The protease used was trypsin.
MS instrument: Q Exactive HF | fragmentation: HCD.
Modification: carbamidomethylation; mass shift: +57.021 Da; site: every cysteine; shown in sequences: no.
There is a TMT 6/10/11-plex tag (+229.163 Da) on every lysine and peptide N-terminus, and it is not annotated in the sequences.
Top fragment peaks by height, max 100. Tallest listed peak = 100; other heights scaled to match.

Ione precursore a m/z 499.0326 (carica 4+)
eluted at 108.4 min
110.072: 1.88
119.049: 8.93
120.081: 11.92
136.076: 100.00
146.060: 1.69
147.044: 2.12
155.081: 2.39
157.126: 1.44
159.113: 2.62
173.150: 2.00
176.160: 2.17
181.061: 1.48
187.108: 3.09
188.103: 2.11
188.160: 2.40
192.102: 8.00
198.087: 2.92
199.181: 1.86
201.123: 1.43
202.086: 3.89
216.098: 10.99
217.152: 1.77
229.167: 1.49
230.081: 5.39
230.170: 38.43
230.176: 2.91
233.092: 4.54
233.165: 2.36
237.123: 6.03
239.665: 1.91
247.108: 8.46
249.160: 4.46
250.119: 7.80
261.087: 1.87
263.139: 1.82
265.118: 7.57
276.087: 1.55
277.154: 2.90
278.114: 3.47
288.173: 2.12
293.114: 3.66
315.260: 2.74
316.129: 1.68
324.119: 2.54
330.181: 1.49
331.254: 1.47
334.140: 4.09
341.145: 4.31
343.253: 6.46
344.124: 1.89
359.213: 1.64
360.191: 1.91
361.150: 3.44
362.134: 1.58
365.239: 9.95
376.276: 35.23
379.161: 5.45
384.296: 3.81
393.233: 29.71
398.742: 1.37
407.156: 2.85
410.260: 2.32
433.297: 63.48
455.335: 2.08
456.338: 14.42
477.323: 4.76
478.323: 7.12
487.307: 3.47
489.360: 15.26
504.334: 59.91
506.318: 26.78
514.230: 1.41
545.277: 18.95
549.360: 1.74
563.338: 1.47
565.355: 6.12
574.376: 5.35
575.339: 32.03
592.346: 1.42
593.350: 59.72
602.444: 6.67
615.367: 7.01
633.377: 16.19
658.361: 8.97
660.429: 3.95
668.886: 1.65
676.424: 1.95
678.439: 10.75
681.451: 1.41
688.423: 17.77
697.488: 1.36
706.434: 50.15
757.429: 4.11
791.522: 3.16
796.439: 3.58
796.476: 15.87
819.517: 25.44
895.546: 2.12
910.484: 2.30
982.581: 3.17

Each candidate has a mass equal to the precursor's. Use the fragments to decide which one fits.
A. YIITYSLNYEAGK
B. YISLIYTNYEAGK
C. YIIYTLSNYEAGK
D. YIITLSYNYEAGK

B fits best. Matched b and y fragment ions: 9 for A, 13 for B, 9 for C and 9 for D.

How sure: high, 99%
Peak annotations: 136.076: immonium Y, 433.297: y2, 504.334: y3, 593.350: b3, 706.434: b4, 230.170: whole tag, 376.276: y1, 575.339: b3-H2O, 393.233: b1, 506.318: b2, 819.517: b5, 688.423: b4-H2O, 633.377: y4, 216.098: int. TN, 678.439: a4, 365.239: a1, 247.108: int. YT-H2O, 250.119: int. NY-CO, 265.118: int. YT, 478.323: a2, 615.367: y4-H2O, 565.355: a3, 237.123: int. YT-CO, 379.161: int. YTN, 249.160: int. IY-CO, 293.114: int. YE, 796.439: y5, 487.307: y3-NH3, 278.114: int. NY, 361.150: int. YTN-H2O, 982.581: b6, 791.522: a5, 198.087: int. TN-H2O, 277.154: int. IY, 407.156: int. NYE, 910.484: y6, 188.103: int. TN-CO, 217.152: y2^2, 201.123: int. IS